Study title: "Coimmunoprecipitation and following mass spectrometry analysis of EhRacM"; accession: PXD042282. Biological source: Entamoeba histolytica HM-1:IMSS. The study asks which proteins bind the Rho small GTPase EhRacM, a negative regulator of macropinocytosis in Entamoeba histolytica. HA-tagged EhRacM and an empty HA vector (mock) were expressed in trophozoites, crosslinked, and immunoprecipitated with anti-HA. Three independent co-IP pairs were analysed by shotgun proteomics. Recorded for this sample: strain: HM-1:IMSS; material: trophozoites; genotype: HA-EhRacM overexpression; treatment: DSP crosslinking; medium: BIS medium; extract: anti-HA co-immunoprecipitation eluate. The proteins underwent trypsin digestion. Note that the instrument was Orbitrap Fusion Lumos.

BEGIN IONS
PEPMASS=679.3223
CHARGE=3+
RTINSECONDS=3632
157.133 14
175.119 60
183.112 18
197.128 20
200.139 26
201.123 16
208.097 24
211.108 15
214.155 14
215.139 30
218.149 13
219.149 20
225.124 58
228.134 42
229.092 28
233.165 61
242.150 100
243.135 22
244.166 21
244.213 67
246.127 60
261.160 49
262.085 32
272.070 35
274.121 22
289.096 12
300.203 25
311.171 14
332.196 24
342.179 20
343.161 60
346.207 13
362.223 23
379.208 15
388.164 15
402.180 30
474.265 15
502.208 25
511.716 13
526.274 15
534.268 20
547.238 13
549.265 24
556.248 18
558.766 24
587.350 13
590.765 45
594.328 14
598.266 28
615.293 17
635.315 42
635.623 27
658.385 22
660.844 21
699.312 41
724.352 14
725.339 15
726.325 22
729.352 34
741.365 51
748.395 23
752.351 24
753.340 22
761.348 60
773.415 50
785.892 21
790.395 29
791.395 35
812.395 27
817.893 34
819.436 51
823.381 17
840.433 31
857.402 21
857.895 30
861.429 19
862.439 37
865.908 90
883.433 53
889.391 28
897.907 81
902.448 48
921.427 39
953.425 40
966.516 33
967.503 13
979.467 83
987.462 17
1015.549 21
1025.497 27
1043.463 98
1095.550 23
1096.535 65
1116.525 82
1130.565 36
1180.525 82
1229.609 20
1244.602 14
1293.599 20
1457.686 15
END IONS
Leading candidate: IQC[Carbamidomethyl]INNLHC[Carbamidomethyl]ALTFM[Oxidation]ER (0.99)
Elemental formula: C85H138N26O26S3
Calculated monoisotopic mass: 2034.9438 Da
Cleavages seen: 11 of 15
Protein: Cortexillin II, putative (EHI_103430, C4LVI7)
Residues: 89-104
Precursor neutral mass: 2034.945 Da
Fragment matches:
  175.119 y1
  214.155 a2
  225.124 b2-NH3
  242.150 b2
  342.179 INN internal
  388.164 C[Carbamidomethyl]IN internal
  402.180 b3
  502.208 C[Carbamidomethyl]INN internal
  534.268 y4-CH4SO
  558.766 y9-CH4SO++
  590.765 y9++
  598.266 y4
  635.315 y5-CH4SO
  699.312 y5
  725.339 b6-H2O
  726.325 b6-NH3
  729.352 y12-CH4SO++
  748.395 y6-CH4SO
  752.351 y12-H2O++
  761.348 y12++
  785.892 y13-CH4SO++
  812.395 y6
  817.893 y13++
  819.436 y7-CH4SO
  857.895 b14-H2O++
  865.908 y14-CH4SO++
  883.433 y7
  889.391 y14-NH3++
  897.907 y14++
  953.425 y15-NH3++
  979.467 y8-CH4SO
  1043.463 y8
  1116.525 y9-CH4SO
  1180.525 y9
  1229.609 y10-CH4SO
  1293.599 y10
  1457.686 y12-CH4SO